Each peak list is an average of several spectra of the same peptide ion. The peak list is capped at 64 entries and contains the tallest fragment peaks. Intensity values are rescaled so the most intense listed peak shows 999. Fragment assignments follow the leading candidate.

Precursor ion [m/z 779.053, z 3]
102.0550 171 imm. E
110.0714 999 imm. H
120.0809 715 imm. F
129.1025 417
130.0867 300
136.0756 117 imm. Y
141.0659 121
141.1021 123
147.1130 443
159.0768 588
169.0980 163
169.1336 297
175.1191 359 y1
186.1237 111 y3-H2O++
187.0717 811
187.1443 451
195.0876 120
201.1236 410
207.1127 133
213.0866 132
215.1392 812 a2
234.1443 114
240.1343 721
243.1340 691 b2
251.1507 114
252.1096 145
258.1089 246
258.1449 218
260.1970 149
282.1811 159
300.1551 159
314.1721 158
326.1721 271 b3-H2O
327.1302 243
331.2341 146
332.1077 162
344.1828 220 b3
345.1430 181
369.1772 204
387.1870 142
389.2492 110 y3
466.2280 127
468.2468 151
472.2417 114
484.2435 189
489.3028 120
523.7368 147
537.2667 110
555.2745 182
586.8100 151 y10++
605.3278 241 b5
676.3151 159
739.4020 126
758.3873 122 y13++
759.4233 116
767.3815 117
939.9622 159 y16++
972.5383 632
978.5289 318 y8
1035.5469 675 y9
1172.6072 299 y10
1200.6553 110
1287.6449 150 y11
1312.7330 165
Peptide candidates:
#1 IETLF[Deamidated]TNDLDHGPYISETLR | 0.99
Matched intensity: 39%

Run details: The material is from Escherichia coli. Spectra were acquired by HCD fragmentation.